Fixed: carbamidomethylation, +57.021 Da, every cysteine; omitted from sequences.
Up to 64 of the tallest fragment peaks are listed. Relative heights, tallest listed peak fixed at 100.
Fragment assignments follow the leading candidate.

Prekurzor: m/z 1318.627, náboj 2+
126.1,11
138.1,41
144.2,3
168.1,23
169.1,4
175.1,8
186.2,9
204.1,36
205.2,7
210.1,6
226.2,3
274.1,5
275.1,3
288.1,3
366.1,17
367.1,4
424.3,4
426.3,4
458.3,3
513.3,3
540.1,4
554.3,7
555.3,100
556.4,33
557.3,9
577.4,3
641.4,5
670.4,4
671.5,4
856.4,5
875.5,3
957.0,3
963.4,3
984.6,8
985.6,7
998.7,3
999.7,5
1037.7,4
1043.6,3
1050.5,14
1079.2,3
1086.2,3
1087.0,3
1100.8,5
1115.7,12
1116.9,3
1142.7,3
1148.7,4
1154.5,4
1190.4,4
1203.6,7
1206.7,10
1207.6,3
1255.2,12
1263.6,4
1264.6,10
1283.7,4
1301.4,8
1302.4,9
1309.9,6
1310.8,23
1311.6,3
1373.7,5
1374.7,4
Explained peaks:
175.1,y1 +R
288.1,y2 +I
458.3,y4 +AV
555.3,y5 +P
670.4,y6 +D
984.6,y9 +EGK
1373.7,y12 +NCD
226.2,b2 +KP
554.3,b5 +SQL
641.4,b6 +S
875.5,b8 +SF
1148.7,b10 +SW
1263.6,b11 +D
424.3,b4-NH3
556.4,y5 isotope
1374.7,y12 isotope
Hits: {"KPSQLSSFSWDNCDEGKDPAVIR": 0.99}
Molecular formula: C113H174N32O39S; Explained intensity: 34%; Protein's organism: Homo sapiens; Order not fixed by the main ion series: K1-P2, S3-L5, S7-F8, S9-W10, N12-D14, E15-K17, A20-V21

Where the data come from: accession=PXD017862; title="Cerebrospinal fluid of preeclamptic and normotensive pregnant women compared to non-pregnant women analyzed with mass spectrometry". This one is from Homo sapiens. Recorded for this sample: material: cerebrospinal fluid. The enzyme used for digestion was trypsin. What were the spectra measured on? Orbitrap Fusion Lumos. Fragment tolerance: 0.5 m/z.